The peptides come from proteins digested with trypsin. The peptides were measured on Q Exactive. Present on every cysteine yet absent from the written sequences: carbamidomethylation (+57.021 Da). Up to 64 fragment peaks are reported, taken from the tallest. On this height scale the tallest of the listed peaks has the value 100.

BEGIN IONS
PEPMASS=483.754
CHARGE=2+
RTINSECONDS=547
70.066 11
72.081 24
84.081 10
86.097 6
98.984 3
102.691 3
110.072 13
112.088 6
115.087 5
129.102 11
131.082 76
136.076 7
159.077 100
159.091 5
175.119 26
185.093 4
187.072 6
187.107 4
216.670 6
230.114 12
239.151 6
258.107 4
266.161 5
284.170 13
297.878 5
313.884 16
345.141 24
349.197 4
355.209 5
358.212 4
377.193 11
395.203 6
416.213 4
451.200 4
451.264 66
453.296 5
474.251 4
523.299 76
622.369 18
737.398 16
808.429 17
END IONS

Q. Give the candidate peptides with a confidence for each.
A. SAADVPAAHK (99%)

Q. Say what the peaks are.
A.
70.066  P immonium
72.081  V immonium
84.081  K-NH3 immonium
110.072  H immonium
129.102  y_1-H2O+
131.082  a_2+
159.077  b_2+
187.072  AD internal
230.114  b_3+
258.107  AAD internal
266.161  y_2-H2O+
284.170  y_2+
345.141  b_4+
355.209  y_3+
377.193  PAAH internal
523.299  y_5+
622.369  y_6+
737.398  y_7+
808.429  y_8+

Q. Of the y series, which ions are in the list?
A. y2, y3, y5, y6, y7 and y8.

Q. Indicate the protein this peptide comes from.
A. DNA topoisomerase 1 (topA, Q0RBI4), residues 82 to 91.

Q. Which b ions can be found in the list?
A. b2, b3 and b4.